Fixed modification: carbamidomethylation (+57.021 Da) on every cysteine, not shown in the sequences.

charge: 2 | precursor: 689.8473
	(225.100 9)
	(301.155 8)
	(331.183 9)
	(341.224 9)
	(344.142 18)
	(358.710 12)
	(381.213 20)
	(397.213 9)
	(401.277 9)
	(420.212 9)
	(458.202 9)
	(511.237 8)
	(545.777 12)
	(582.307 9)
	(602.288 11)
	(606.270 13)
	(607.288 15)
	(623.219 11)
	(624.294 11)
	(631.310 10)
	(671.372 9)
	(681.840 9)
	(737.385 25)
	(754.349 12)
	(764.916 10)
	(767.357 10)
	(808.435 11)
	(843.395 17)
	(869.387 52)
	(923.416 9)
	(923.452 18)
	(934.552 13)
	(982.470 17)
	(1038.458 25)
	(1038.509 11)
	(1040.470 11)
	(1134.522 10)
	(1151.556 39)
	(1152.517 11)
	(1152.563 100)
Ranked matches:
1. VQLDDALQDAYK, probability 99%
Modifications: none; Mass error: +1.8 ppm; Share of listed intensity explained: 29%; Cleavages seen: 7 of 11; From protein: Protein kinase C-like 1 (pck1, P36582); Position in protein: 2-13
What each peak is: {"341.224": "b3", "381.213": "y3", "511.237": "y9-NH3++", "624.294": "y5", "631.310": "y11-H2O++", "737.385": "y6", "808.435": "y7", "923.452": "y8", "1038.458": "y9", "1134.522": "y10-NH3", "1151.556": "y10"}

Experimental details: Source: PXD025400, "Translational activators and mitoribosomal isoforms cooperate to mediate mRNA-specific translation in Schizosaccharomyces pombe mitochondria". Organism(s): Schizosaccharomyces pombe 927. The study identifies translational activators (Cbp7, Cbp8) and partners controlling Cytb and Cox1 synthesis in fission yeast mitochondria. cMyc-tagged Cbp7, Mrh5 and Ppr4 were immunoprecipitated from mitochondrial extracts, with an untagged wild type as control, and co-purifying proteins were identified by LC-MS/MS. Recorded for this sample: material: mitochondria; extract: anti-cMyc immunoprecipitate. Peptides were generated by digestion with trypsin. Spectrometer: timsTOF Pro.